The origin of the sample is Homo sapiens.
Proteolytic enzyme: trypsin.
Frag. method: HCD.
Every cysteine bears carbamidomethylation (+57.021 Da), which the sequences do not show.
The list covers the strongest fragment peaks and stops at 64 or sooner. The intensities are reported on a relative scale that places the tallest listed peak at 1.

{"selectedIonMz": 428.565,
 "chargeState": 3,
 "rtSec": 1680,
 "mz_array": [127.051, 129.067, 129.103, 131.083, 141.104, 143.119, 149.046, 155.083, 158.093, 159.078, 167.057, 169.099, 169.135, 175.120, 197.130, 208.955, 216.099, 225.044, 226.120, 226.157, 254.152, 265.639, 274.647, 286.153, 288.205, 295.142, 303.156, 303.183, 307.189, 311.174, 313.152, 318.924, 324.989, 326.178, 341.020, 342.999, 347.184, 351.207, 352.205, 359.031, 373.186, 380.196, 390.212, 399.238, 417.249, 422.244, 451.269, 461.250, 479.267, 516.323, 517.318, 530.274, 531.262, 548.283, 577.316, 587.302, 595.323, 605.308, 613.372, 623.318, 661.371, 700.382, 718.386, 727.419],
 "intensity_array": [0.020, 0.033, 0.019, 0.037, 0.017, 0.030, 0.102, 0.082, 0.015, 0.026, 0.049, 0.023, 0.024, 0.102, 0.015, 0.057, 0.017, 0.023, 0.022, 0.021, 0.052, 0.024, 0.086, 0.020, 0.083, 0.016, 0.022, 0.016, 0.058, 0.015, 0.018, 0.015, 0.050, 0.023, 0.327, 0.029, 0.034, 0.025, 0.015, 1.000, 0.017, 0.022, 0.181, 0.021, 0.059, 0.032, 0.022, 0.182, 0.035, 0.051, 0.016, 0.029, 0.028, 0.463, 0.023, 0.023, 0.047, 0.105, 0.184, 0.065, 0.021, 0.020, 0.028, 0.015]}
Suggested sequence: PGVPAGSGLSASQR
Certainty: high
Modifications: none
Molecular formula: C53H90N18O19
Calculated monoisotopic mass: 1282.6630 Da
From protein: Guided entry of tail-anchored proteins factor CAMLG (CAMLG, P49069)
Protein positions: 14-27
Protein's organism: Homo sapiens
Fragment assignments: b2 155.083; y1-NH3 158.093; y1 175.120; internal AGS 216.099; internal PAG 226.120; a3 226.157; b3 254.152; y5-H2O++ 265.639; y5++ 274.647; y2-NH3 286.153; y2 303.183; internal PAGS 313.152; b4 351.207; y3-NH3 373.186; y3 390.212; b5 422.244; a6 451.269; y4 461.250; b6 479.267; y5-H2O 530.274; y5-NH3 531.262; y5 548.283; a8 595.323; b8-H2O 605.308; b8 623.318; y6 661.371; y7-H2O 700.382; y7 718.386